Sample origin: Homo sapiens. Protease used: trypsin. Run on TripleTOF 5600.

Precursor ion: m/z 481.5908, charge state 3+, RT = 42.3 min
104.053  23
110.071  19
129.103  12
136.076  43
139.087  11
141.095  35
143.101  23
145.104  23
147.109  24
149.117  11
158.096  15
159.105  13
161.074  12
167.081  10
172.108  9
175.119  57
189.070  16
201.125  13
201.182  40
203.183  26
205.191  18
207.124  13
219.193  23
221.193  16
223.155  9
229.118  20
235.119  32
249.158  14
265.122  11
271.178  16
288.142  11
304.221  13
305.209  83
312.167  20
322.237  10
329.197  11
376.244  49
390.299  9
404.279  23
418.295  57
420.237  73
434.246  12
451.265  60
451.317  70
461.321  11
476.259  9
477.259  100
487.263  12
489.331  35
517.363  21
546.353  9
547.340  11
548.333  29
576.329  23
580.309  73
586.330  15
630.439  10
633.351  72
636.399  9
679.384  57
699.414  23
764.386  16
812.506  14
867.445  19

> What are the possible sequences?
[+304.2054]-DGVGMVEYLR [0.99]

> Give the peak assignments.
104.053: imm M
136.076: imm Y
158.096: y1-NH3
161.074: internal GM-CO
175.119: y1
189.070: internal GM
201.125: internal VE-CO
229.118: internal VE
271.178: y2-NH3
420.237: b1
434.246: y3-NH3
451.265: y3
477.259: b2
548.333: a3
576.329: b3
580.309: y4
633.351: b4
679.384: y5
764.386: b5
867.445: y7

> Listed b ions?
b1, b2, b3, b4 and b5.

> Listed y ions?
y1, y3, y4, y5 and y7.

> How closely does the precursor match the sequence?
Theory gives m/z 481.5920; the error is then -2.5 ppm.